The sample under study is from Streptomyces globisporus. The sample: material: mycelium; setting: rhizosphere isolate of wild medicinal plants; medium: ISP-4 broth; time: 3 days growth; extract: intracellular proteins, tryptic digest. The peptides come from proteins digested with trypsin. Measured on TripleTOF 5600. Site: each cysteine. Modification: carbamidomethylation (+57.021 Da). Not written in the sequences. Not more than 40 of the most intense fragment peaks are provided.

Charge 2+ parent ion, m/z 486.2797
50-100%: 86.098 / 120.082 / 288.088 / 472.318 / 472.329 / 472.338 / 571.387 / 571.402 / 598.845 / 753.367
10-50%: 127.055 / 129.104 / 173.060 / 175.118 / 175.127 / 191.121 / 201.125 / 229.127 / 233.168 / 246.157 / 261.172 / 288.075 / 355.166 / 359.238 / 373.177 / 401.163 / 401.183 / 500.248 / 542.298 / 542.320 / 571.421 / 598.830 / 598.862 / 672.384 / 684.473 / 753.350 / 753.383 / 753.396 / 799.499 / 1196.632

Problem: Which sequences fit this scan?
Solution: GDDLVLLAR
Confidence in the match: secure

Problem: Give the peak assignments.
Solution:
ion	m/z
imm(L/I)	86.098
y1	175.118
y2-NH3	229.127
y2	246.157
b3	288.088
y3	359.238
b4	401.163
y4	472.329
y5	571.387
y6	684.473
y7	799.499

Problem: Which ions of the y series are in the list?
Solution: y1, y2, y3, y4, y5, y6 and y7.